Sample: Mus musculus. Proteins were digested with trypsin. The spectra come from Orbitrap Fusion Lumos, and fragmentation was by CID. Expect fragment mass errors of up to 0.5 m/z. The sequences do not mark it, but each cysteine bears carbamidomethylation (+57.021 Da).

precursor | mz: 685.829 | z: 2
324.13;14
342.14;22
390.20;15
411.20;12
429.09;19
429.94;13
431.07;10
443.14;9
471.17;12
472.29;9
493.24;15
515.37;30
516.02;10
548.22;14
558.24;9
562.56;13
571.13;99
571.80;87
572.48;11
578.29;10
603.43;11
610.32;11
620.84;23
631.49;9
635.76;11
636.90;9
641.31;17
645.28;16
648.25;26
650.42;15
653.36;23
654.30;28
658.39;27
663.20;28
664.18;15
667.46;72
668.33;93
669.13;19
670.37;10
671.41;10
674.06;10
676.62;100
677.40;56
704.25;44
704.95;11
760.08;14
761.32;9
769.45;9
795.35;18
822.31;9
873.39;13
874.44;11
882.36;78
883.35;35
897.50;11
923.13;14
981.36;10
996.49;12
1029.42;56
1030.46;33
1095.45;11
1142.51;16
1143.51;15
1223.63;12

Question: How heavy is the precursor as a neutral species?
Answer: The neutral mass is 1369.643 Da, from (m/z − 1.00728) × 2.

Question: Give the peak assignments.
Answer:
y4: 390.20
y6 +EE: 648.25
y7 +M[+15.9949]: 795.35
y8 +S: 882.36
y9 +F: 1029.42
y9++: 515.37
y10 +I: 1142.51
y10++: 571.80
b3 +EVI: 342.14
b8: 981.36
b3-H2O: 324.13
b4-H2O: 471.17
b5-H2O: 558.24
a5: 548.22
parent-H2O++: 676.62
y8 isotope: 883.35
y9 isotope: 1030.46

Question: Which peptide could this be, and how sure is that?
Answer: EVIFSM[+15.9949]EEGSVK
Confidence in the match: confident, 99%
Other contenders: none found